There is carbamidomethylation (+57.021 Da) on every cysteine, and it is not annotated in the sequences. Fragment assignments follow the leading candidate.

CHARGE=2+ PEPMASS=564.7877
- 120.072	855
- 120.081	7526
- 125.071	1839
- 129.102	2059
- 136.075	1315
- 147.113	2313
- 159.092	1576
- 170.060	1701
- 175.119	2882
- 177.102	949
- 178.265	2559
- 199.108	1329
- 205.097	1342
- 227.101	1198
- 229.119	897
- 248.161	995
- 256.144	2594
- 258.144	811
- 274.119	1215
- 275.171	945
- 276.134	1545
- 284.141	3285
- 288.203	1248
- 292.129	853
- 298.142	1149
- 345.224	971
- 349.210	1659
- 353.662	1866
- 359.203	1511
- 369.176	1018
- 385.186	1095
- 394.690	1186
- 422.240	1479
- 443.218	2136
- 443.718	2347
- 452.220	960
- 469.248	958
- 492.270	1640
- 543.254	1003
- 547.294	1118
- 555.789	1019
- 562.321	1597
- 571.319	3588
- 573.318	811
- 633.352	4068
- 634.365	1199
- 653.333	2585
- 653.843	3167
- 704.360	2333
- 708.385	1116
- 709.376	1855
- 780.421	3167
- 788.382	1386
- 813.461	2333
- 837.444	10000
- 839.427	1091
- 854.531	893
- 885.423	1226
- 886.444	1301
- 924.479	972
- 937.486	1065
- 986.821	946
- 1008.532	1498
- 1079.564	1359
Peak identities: [(147.113, "y1 +K"), (248.161, "y2 +T"), (349.210, "y3 +T"), (562.321, "y5 +NV"), (633.352, "y6 +A"), (780.421, "y7 +F"), (837.444, "y8 +G"), (292.129, "b3 +SGF"), (129.102, "y1-H2O"), (274.119, "b3-H2O"), (555.789, "parent-H2O 2+"), (276.134, "internal GFA"), (120.081, "imm. F")]
First choice: SGFGFANVTTK
Reliability: near certain, 99%
Monoisotopic mass: 1127.5611 Da
Precursor mass error: -0.2 ppm
Matched intensity: 33%

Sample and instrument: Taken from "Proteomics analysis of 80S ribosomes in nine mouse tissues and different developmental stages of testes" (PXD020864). The sample was taken from Mus musculus. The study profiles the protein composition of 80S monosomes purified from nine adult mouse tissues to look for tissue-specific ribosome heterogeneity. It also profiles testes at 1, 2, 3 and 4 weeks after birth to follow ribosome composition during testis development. Sample conditions: material: liver; time: adult; extract: 80S ribosome (monosome) proteins. Peptides were produced with trypsin as the protease. Tandem mass spectra were obtained on Orbitrap Fusion Lumos by means of HCD fragmentation.